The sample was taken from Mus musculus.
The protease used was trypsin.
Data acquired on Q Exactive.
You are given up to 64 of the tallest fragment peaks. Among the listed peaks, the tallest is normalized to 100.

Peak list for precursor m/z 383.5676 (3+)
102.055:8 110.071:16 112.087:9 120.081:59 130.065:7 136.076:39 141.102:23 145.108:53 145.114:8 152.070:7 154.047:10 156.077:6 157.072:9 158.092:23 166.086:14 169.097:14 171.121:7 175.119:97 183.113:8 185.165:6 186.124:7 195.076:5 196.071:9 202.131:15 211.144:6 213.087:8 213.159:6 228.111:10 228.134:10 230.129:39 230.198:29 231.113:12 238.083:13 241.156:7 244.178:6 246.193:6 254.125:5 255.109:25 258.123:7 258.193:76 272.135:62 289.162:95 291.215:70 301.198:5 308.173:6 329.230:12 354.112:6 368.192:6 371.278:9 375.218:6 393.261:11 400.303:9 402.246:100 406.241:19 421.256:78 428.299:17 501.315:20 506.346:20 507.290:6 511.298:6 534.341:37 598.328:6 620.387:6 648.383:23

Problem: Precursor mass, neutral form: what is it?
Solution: 1147.681 Da, found by subtracting 1.00728 from the m/z and multiplying the difference by 3.

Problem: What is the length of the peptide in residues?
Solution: Number of residues: 8.

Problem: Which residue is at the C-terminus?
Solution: R = arginine.

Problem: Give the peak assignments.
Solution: 175.119 (y1 +R), 289.162 (y2 +N), 402.246 (y3 +L), 501.315 (y4 +V), 258.193 (b1 +[iTRAQ4plex]-L), 421.256 (b2 +Y), 534.341 (b3 +L), 648.383 (b4 +N), 158.092 (y1-NH3), 272.135 (y2-NH3), 598.328 (y5-NH3), 230.198 (a1), 393.261 (a2), 506.346 (a3), 620.387 (a4), 185.165 (internal-VL-CO), 213.159 (internal-VL), 228.134 (internal-LN), 112.087 (imm(R-NH3)), 136.076 (imm(Y)), 145.108 (whole tag)

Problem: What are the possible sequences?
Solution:
1. [iTRAQ4plex]-LYLNVLNR (confident)

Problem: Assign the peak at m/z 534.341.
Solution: At m/z 534.341 the ion is b3, which denotes the first 3 residues (LYL), charge 1+.

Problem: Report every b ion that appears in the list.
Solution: b1, b2, b3 and b4.

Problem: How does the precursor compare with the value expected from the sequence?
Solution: That is an error of -2.2 ppm, since the calculated m/z is 383.5685.